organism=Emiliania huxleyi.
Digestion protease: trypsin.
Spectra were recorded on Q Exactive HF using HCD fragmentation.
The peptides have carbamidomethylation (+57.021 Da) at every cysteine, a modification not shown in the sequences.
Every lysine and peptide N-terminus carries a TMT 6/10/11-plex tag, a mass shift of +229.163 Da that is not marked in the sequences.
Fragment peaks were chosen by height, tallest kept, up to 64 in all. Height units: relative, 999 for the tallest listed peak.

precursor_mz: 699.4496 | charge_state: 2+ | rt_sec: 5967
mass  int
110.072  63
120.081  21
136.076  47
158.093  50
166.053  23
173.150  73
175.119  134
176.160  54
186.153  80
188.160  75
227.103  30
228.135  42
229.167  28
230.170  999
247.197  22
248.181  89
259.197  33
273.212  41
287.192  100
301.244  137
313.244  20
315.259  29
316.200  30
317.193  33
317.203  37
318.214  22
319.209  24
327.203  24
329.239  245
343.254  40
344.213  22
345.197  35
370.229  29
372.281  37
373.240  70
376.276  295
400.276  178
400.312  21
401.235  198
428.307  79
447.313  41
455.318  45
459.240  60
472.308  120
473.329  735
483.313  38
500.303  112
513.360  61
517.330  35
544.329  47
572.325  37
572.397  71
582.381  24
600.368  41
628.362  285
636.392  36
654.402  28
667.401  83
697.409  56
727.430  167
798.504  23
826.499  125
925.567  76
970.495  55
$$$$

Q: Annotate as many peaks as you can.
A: 376.276 [y1]; 473.329 [y2]; 572.397 [y3]; 287.192 [b1]; 401.235 [b2]; 500.303 [b3]; 628.362 [b4]; 727.430 [b5]; 826.499 [b6]; 925.567 [b7]; 455.318 [y2-H2O]; 259.197 [a1]; 373.240 [a2]; 472.308 [a3]; 600.368 [a4]; 798.504 [a6]; 327.203 [int. VQV]; 230.170 [tag ion]

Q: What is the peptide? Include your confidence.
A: {"GNVQVVVPK": "secure"}

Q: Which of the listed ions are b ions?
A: b1, b2, b3, b4, b5, b6 and b7.

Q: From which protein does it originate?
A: E1 ubiquitin-activating enzyme (UBA1, R1D4A1), residues 574 to 582 (not unique: other genes encoding it, 1).

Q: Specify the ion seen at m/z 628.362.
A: m/z 628.362: b4, the first 4 residues (GNVQ), charge 1+.

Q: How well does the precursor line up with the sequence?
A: The theoretical value, m/z 699.4477, yields a relative error of +2.8 ppm.